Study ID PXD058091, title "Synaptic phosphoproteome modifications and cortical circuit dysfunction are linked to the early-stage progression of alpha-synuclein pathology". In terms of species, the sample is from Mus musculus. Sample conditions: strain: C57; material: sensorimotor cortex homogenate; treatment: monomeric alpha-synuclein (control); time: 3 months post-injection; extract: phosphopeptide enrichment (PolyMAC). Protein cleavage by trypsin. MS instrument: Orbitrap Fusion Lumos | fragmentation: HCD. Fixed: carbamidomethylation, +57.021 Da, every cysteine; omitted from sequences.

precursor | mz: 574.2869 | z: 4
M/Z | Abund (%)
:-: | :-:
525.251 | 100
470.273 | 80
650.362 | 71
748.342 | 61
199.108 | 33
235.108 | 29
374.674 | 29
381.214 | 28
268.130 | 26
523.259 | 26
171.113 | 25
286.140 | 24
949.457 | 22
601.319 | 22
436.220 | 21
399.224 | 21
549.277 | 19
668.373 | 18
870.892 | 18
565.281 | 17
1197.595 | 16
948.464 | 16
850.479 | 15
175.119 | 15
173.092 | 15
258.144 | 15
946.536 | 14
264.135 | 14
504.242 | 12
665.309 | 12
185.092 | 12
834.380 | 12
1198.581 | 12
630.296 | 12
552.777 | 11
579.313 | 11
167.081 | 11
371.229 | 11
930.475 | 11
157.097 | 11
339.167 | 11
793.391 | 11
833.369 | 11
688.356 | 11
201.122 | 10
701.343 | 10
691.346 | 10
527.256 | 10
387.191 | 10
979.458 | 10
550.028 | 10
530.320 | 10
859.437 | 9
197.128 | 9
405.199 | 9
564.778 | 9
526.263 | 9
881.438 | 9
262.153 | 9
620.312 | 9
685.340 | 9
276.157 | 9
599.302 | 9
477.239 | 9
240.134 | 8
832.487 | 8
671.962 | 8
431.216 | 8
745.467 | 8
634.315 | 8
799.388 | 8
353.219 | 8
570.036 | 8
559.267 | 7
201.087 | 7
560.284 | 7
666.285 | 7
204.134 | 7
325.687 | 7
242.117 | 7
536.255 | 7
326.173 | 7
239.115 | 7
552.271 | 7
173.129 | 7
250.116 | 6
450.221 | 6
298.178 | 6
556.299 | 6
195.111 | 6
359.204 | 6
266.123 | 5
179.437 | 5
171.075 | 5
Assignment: PPPSGPPSAAHTPFHQSPVEEK
Match confidence: 0.90
Calculated mass: 2293.1127 Da | Error: +2.5 ppm | Matched intensity: 18% | Source protein: Microtubule-associated protein 1A (Map1a, Q9QYR6) | Neutral mass: 2293.118 Da
Interpreted peaks: y2 276.16 | y3 405.20 | y5 601.32 | y6 688.36 | y8++ 477.24 | y10 1197.60 | y10++ 599.30 | y16++ 881.44 | y17+++ 620.31 | y21++++ 550.03 | b2 195.11 | b5 436.22 | b10 859.44 | b12++ 549.28 | b17+++ 565.28 | y2-H2O 258.14 | y3-H2O 387.19 | y7-NH3 799.39 | y18-H2O++ 949.46 | precursor-NH3++++ 570.04